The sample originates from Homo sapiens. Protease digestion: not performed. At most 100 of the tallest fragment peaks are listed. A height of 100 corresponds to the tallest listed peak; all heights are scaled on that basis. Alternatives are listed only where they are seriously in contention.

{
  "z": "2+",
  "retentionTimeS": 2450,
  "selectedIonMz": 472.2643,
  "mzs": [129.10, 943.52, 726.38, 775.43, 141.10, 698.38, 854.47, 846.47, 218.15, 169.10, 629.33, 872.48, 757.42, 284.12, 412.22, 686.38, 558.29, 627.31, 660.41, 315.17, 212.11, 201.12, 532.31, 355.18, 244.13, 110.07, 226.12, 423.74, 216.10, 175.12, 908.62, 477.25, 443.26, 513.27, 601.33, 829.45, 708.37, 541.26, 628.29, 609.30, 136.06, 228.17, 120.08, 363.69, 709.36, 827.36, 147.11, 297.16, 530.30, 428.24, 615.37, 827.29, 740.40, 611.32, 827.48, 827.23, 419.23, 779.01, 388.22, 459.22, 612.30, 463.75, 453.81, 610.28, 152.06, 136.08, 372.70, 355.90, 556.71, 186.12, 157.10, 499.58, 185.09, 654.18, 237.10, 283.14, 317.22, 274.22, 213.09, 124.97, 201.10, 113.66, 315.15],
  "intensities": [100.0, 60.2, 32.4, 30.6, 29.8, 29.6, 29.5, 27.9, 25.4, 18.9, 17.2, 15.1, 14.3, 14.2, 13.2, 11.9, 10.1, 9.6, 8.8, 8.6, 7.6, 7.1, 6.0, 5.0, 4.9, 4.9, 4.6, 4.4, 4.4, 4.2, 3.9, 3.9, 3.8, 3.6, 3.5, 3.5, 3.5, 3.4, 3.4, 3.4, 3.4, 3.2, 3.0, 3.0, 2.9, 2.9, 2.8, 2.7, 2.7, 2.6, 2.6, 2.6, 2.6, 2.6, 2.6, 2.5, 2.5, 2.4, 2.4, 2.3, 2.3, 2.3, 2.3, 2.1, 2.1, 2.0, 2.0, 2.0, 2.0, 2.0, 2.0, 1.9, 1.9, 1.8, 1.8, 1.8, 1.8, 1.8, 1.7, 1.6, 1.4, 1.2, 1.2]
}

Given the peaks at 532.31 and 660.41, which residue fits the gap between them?
Gap: 128.10 | Match: lysine (K) | Residue mass: 128.09

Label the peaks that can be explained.
141.10 [a2]; 169.10 [b2]; 201.12 [y2-NH3]; 216.10 [internal TN]; 218.15 [y2]; 228.17 [internal VK]; 244.13 [internal DK]; 284.12 [b3]; 315.17 [internal ADK]; 317.22 [y3]; 355.18 [b7-NH3 2+]; 363.69 [b7 2+]; 388.22 [y7 2+]; 412.22 [b4]; 419.23 [b8-NH3 2+]; 423.74 [y8 2+]; 443.26 [internal KTNV]; 459.22 [internal DKTN]; 463.75 [precursor-NH3 2+]; 513.27 [b5]; 532.31 [y5]; 609.30 [b6-H2O]; 610.28 [b6-NH3]; 627.31 [b6]; 660.41 [y6]; 698.38 [a7]; 708.37 [b7-H2O]; 709.36 [b7-NH3]; 726.38 [b7]; 757.42 [y7-H2O]; 775.43 [y7]; 829.45 [y8-NH3]; 846.47 [y8]; 854.47 [b8]; 943.52 [precursor]

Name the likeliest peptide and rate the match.
PADKTNVKA
ID confidence: 99%

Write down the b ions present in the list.
b2, b3, b4, b5, b6, b7 and b8.

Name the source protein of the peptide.
Hemoglobin subunit alpha (HBA1, P69905), residues 5 to 13.